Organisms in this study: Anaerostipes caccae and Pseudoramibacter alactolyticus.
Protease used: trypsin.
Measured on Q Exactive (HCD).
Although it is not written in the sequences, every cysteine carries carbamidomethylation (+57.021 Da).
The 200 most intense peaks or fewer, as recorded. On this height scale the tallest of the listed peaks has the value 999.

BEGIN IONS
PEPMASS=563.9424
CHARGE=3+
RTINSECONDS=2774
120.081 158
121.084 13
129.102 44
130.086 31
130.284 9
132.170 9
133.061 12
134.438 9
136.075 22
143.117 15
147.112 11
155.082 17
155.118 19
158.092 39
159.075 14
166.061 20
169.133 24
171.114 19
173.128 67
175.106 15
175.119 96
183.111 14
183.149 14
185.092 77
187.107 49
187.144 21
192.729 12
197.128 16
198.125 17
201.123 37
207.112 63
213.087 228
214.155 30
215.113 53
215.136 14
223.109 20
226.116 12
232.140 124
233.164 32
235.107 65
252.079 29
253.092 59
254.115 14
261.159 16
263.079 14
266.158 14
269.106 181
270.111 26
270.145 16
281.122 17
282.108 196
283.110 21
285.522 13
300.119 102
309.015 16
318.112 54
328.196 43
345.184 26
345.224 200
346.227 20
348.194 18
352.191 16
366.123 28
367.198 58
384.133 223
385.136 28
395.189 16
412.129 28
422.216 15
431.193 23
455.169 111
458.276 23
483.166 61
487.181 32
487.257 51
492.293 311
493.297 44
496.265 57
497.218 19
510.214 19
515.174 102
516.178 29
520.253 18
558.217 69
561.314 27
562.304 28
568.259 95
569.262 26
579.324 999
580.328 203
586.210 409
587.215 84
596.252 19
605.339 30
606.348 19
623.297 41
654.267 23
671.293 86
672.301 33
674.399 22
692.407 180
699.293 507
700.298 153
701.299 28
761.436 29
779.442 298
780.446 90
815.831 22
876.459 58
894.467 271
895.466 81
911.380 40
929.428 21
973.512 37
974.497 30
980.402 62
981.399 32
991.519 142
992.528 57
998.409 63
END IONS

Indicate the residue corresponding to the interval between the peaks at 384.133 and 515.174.
It works out to 131.041, which fits methionine (M) (residue mass 131.040).

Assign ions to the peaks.
y5 at 579.324, b6 at 699.293, b5 at 586.210, y4 at 492.293, y7 at 779.442, y8 at 894.467, int. PD at 213.087, b3 at 384.133, y5 M+1 at 580.328, y3 at 345.224, int. PDS-H2O at 282.108, b2 at 269.106, y6 at 692.407, Imm-F at 120.081, b6 M+1 at 700.298, y9 at 991.519, y2 at 232.140, int. HDMA at 455.169, int. PDS at 300.119, b4 at 515.174, y1 at 175.119, y7 M+1 at 780.446, b5 M+1 at 587.215, y8 M+1 at 895.466, int. PD-CO at 185.092, a5 at 558.217, int. SL-CO at 173.128, int. SF at 235.107, b9 at 998.409, int. SF-CO at 207.112, b9-H2O at 980.402, int. HD at 253.092, y8-H2O at 876.459, y9 M+1 at 992.528, y9++ at 496.265, int. DMA at 318.112, y2-NH3 at 215.113, y9-H2O++ at 487.257, y4 M+1 at 493.297, y3-NH3 at 328.196, b8 at 911.380, y1-NH3 at 158.092, int. SL at 201.123, y9-H2O at 973.512, int. FI-CO at 233.164, a4 at 487.181, b9-H2O M+1 at 981.399, y9-NH3 at 974.497, y7-H2O at 761.436, b4 M+1 at 516.178, b6 M+2 at 701.299, b3 M+1 at 385.136, b3-H2O at 366.123, y5-H2O at 561.314, b2 M+1 at 270.111, int. DMAL at 431.193, y6-H2O at 674.399, int. PDS-H2O M+1 at 283.110, y3 M+1 at 346.227, int. IG at 171.114, int. LSF at 348.194, int. FI at 261.159, int. IG-CO at 143.117, int. SL-H2O at 183.111, Imm-F M+1 at 121.084

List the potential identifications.
MHDMALPDSLSFIGR
Estimated confidence: near certain